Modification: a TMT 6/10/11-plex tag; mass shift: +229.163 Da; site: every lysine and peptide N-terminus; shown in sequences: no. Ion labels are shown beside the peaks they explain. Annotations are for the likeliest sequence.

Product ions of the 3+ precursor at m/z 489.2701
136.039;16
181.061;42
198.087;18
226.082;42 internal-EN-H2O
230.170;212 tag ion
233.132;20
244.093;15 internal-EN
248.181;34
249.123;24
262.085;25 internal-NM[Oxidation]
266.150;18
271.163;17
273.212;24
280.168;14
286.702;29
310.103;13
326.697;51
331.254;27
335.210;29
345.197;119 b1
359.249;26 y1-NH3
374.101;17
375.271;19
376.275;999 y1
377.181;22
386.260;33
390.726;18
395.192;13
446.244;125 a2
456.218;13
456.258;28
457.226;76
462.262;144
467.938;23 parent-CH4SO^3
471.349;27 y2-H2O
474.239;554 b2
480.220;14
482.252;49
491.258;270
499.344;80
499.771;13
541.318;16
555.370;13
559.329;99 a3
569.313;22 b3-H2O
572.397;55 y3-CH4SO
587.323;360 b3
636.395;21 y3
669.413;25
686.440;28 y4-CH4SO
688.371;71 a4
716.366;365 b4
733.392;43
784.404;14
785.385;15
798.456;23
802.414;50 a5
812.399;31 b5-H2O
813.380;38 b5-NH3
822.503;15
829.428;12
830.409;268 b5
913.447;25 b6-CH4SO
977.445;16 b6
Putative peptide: DEIENM[Oxidation]IK
How sure: 99%
Other contenders: n/a
PTMs: oxidation on M6
Chemical formula: C57[13C]8H110N12[15N]2O21S
Theoretical neutral mass: 1464.7900 Da
Precursor error: -1.0 ppm
Explained intensity: 73%
Bonds covered: 7 of 7
Neutral mass: 1464.788 Da
Order taken from the database: none

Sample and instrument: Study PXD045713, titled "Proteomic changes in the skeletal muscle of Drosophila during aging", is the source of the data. Species of origin: Drosophila melanogaster. For digestion, trypsin was used. Which instrument and fragmentation? Orbitrap Fusion and HCD.